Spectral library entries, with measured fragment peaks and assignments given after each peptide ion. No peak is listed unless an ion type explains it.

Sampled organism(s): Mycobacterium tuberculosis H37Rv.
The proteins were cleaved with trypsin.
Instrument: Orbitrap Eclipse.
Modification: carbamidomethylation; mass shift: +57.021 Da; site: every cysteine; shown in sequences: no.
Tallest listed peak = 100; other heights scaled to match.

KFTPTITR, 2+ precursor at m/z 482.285
• 120.081 — 100 "F immonium"
• 158.091 — 6 "y1-NH3"
• 175.118 — 28 "y1"
• 258.160 — 6 "b2-H2O"
• 259.143 — 9 "b2-NH3"
• 276.170 — 17 "b2"
• 294.181 — 8 "y5(2+)"
• 474.269 — 6 "b4"
• 570.330 — 12 "y5-NH3"
• 587.352 — 74 "y5"
• 670.388 — 7 "b6-H2O"
• 671.379 — 5 "b6-NH3"
• 688.399 — 49 "b6"
• 817.451 — 7 "y7-H2O"
• 835.468 — 50 "y7"
Confidence in the match: 99%

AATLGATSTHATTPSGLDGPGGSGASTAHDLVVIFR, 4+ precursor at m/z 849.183
• 175.119 — 18 "y1"
• 226.119 — 42 "b3-H2O"
• 230.114 — 21 "internal GAT"
• 244.130 — 58 "b3"
• 339.204 — 18 "b4-H2O"
• 435.274 — 18 "y3"
• 470.227 — 34 "internal PSGLD"
• 534.341 — 26 "y4"
• 561.967 — 26 "y17(3+)"
• 673.357 — 17 "b8"
• 737.384 — 32 "y23(3+)"
• 746.495 — 20 "y6"
• 765.396 — 21 "y15(2+)"
• 793.922 — 30 "y16(2+)"
• 842.445 — 83 "y17(2+)"
• 861.524 — 26 "y7"
• 870.958 — 100 "y18(2+)"
• 928.470 — 48 "y19(2+)"
• 998.564 — 29 "y8"
• 1013.177 — 33 "y32(3+)"
• 1013.507 — 73 "y21(2+)"
• 1105.563 — 49 "y23(2+)"
• 1166.581 — 29 "b13-H2O"
• 1184.588 — 33 "b13"
• 1257.696 — 25 "y11"
Confidence in the match: 99%

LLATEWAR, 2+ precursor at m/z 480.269
• 157.134 — 4 "internal LA-CO"
• 158.093 — 3 "y1-NH3"
• 159.092 — 4 "W immonium"
• 175.119 — 14 "y1"
• 185.129 — 4 "internal LA"
• 199.181 — 53 "a2"
• 227.176 — 18 "b2"
• 229.130 — 4 "y2-NH3"
• 246.157 — 6 "y2"
• 284.125 — 3 "internal ATE-H2O"
• 298.212 — 2 "b3"
• 302.135 — 2 "internal ATE"
• 358.181 — 2 "y6-H2O(2+)"
• 414.722 — 2 "y7-H2O(2+)"
• 415.213 — 5 "y3-NH3"
• 432.237 — 12 "y3"
• 488.214 — 2 "internal ATEW"
• 543.270 — 2 "y4-H2O"
• 561.280 — 9 "y4"
• 662.327 — 26 "y5"
• 715.354 — 8 "y6-H2O"
• 733.364 — 100 "y6"
• 828.438 — 3 "y7-H2O"
• 846.447 — 16 "y7"
Confidence in the match: 99%

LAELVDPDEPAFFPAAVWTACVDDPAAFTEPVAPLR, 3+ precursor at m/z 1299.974
• 120.081 — 6 "F immonium"
• 159.091 — 10 "W immonium"
• 169.097 — 16 "internal PA"
• 175.119 — 10 "y1"
• 185.129 — 10 "b2"
• 240.134 — 21 "internal PAA"
• 314.173 — 22 "b3"
• 342.132 — 10 "internal PDE"
• 385.257 — 43 "y3"
• 387.205 — 7 "internal VWT"
• 413.240 — 6 "internal AELV"
• 427.257 — 13 "b4"
• 456.293 — 22 "y4"
• 526.326 — 11 "b5"
• 641.355 — 11 "b6"
• 652.416 — 100 "y6"
• 657.290 — 8 "internal PDEPAF"
• 781.458 — 11 "y7"
• 882.503 — 28 "y8"
• 982.479 — 9 "b9"
• 1029.577 — 40 "y9"
• 1100.606 — 12 "y10"
• 1268.706 — 68 "y12"
• 1297.640 — 12 "b12"
• 1383.746 — 12 "y13"
• 1444.706 — 10 "b13"
• 1498.764 — 14 "y14"
• 1499.769 — 15 "y14 iso1"
Confidence in the match: 99%